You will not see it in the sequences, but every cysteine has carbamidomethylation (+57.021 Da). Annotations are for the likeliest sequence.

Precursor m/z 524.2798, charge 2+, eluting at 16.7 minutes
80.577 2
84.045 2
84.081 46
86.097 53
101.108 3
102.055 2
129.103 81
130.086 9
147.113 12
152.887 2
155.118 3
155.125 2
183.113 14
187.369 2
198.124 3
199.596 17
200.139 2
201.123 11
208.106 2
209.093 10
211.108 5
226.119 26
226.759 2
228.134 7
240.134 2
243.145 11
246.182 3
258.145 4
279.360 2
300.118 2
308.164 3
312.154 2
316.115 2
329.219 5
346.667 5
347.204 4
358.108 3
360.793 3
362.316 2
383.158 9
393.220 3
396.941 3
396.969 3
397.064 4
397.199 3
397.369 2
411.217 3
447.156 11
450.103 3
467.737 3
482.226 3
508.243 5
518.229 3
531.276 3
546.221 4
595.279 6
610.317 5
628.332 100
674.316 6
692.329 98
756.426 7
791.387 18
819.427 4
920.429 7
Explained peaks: 84.081 -> Imm-K-17, 86.097 -> Imm-L/I, 101.108 -> Imm-K, 129.103 -> y1-18, 130.086 -> y1-17, 147.113 -> y1, 200.139 -> a2, 211.108 -> b2-17, 228.134 -> b2, 246.182 -> y2, 300.118 -> internal-PSD, 329.219 -> y3-64, 346.667 -> y6(2+), 393.220 -> y3, 447.156 -> internal-PSDM(ox), 467.737 -> y8(2+), 508.243 -> y4, 531.276 -> y5-64, 546.221 -> internal-PSDM(ox)V, 595.279 -> y5, 628.332 -> y6-64, 674.316 -> y6-18, 692.329 -> y6, 756.426 -> y7-64
Match: INKPSDM(ox)VK
Probability: 0.99
Modifications: oxidation on M7
Precursor mass error: +1.9 ppm
Backbone bonds with an ion: 8 of 8
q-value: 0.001

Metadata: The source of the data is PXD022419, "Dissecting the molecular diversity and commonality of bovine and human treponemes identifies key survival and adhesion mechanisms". Conditions of this sample: organism: Treponema phagedenis; material: cell pellet. Protein digestion was performed with trypsin. Mass spectrometer used: Q Exactive.